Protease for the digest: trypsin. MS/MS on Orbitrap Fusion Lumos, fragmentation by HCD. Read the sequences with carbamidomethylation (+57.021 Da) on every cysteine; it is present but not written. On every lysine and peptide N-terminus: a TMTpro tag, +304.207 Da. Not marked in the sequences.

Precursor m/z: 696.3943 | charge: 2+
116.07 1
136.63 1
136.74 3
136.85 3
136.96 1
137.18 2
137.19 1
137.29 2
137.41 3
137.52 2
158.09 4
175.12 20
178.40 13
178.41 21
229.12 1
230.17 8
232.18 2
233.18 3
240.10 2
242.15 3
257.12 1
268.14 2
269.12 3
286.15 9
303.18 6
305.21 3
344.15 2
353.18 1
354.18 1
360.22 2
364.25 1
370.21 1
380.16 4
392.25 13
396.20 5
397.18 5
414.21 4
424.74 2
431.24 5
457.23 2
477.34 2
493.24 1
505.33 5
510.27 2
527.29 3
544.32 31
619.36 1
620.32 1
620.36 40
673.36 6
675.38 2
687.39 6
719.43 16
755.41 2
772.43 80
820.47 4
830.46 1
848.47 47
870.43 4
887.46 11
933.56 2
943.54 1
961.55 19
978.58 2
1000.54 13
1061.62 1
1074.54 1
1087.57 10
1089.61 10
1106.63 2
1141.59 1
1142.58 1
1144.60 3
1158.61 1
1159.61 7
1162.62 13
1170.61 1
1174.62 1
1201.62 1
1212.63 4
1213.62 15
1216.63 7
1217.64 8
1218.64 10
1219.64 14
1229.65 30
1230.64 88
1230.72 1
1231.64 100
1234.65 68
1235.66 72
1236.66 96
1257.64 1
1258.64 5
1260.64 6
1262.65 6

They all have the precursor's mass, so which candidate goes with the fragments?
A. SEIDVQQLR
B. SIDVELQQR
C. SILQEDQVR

The answer is B, SIDVELQQR. Ion matches (b and y): 5 for A, 15 for B and 5 for C.

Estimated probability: 99%
Peak annotations: 158.09 = y1-NH3, 175.12 = y1, 286.15 = y2-NH3, 303.18 = y2, 305.21 = cleaved tag, 344.15 = int(DVE), 364.25 = a1, 370.21 = int(LQQ), 392.25 = b1, 414.21 = y3-NH3, 431.24 = y3, 457.23 = int(IDVE), 477.34 = a2, 505.33 = b2, 527.29 = y4-NH3, 544.32 = y4, 620.36 = b3, 673.36 = y5, 687.39 = precursor-H2O++, 719.43 = b4, 755.41 = y6-NH3, 772.43 = y6, 820.47 = a5, 830.46 = b5-H2O, 848.47 = b5, 870.43 = y7-NH3, 887.46 = y7, 933.56 = a6, 943.54 = b6-H2O, 961.55 = b6, 1000.54 = y8, 1061.62 = a7, 1089.61 = b7